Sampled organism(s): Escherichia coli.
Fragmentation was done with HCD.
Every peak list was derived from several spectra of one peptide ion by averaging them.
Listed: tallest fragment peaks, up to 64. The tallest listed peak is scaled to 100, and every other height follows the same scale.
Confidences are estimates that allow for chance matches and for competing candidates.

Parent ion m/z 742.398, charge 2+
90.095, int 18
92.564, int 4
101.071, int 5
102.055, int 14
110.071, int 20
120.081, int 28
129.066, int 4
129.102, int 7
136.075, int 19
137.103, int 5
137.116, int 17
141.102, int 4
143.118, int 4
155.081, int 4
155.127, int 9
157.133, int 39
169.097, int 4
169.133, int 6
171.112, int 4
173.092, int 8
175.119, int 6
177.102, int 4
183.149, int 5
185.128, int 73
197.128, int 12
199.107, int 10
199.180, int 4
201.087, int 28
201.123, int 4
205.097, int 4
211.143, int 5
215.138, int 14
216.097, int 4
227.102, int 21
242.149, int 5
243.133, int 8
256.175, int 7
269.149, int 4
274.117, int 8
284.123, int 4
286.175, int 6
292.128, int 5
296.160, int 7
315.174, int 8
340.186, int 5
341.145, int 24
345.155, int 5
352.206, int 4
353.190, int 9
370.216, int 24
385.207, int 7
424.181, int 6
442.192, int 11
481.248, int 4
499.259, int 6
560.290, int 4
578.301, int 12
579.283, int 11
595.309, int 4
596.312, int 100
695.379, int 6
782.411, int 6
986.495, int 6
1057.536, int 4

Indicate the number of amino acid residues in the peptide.
Length: 14 residues.

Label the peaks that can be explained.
{"y1 +K[+8.0142]": 155.127, "y2 +T": 256.175, "y3 +N": 370.216, "y4 +E": 499.259, "y5 +P": 596.312, "y6 +V": 695.379, "y7 +S": 782.411, "y9 +GF": 986.495, "y10 +A": 1057.536, "b2 +IA": 185.128, "y1-H2O": 137.116, "y3-H2O": 352.206, "y3-NH3": 353.190, "y4-H2O": 481.248, "y5-H2O": 578.301, "y5-NH3": 579.283, "b3-H2O": 296.160, "a2": 157.133, "a3": 286.175, "int AG-CO": 101.071, "int AG": 129.066, "int VP-CO": 169.133, "int AE-CO": 173.092, "int GF-CO": 177.102, "int VP": 197.128, "int PE-CO": 199.107, "int AE": 201.087, "int GF": 205.097, "int EL-CO": 215.138, "int NT": 216.097, "int PE": 227.102, "int LAG": 242.149, "int EL": 243.133, "int GFS-H2O": 274.117, "int GFS": 292.128, "int PEN": 341.145, "int AELA": 385.207, "int PENT": 442.192, "imm. E": 102.055, "imm. F": 120.081}

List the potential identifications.
IAELAGFSVPENTK[+8.0142]
Certainty: 99%

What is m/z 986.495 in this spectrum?
The ion at m/z 986.495 is y9, corresponding to the last 9 residues (GFSVPENTK), charge 1+.

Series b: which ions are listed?
b2.

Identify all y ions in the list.
y1, y2, y3, y4, y5, y6, y7, y9 and y10.

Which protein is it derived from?
Bifunctional aldehyde-alcohol dehydrogenase AdhE (adhE, P0A9Q7), residues 304 to 317.